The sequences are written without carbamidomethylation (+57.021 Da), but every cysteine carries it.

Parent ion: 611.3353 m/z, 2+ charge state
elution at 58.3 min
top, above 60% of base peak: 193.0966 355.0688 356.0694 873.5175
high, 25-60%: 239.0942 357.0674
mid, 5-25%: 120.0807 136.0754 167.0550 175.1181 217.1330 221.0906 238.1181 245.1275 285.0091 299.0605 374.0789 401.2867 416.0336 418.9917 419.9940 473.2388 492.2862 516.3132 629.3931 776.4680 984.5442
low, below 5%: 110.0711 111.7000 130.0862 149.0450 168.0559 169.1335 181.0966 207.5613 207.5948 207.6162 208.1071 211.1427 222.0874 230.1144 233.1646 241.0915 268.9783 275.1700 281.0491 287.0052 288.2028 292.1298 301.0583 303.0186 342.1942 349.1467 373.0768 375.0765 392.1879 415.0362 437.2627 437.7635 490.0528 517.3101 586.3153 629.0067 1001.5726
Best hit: GYQPFIDLLR - very strong
Error: +0.6 ppm
Observed mass: 1220.656 Da
Order not fixed by the main ion series: G1-Y2
Peak annotations:
  873.52 y7
  193.10 a2
  136.08 immonium Y
  401.29 y3
  221.09 b2
  492.29 y8-H2O^2
  120.08 immonium F
  175.12 y1
  516.31 y4
  629.39 y5
  776.47 y6
  245.13 internal PF
  217.13 internal PF-CO
  984.54 y8-NH3
  473.24 internal PFID
  288.20 y2
  349.15 b3
  292.13 internal YQ
  437.26 y7^2
  1001.57 y8

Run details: Proteins were proteolysed with trypsin. Tandem mass spectra were obtained on Q Exactive by means of HCD fragmentation.